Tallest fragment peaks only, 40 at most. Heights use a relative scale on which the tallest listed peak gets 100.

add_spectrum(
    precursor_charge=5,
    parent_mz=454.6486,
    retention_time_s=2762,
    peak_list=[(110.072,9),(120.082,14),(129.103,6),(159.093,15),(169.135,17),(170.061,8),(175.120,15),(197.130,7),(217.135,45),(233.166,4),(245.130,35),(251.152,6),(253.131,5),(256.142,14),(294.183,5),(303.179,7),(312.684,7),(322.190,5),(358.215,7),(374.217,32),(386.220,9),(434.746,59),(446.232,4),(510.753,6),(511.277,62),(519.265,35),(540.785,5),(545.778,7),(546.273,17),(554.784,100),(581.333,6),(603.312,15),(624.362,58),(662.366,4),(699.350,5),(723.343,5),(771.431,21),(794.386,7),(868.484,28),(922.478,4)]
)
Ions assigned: 110.072 imm(H), 120.082 imm(F), 159.093 imm(W), 169.135 internal PV-CO, 175.120 y1, 197.130 internal PV, 217.135 internal PF-CO, 245.130 internal PF, 251.152 internal LH, 256.142 y4 2+, 294.183 internal PPV, 303.179 y2, 312.684 y5 2+, 322.190 internal LHA, 358.215 internal PFL, 374.217 y3, 386.220 y6 2+, 434.746 y7 2+, 446.232 b7-NH3 2+, 510.753 b8-NH3 2+, 511.277 y4, 519.265 b8 2+, 545.778 b9-H2O 2+, 546.273 b9-NH3 2+, 554.784 b9 2+, 581.333 y10 2+, 603.312 b10 2+, 624.362 y5, 771.431 y6, 868.484 y7
Interpretation: WKRPPENEAPPVPFLHAQR
Probability correct: 0.99
Modified residues: none; Elemental formula: C105H157N31O26; Error: +6.6 ppm; Matched intensity: 93%; Organism: Homo sapiens; Measured neutral mass: 2268.207 Da

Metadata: Material from Homo sapiens was analysed. The digesting enzyme was trypsin. Fragmentation used: HCD.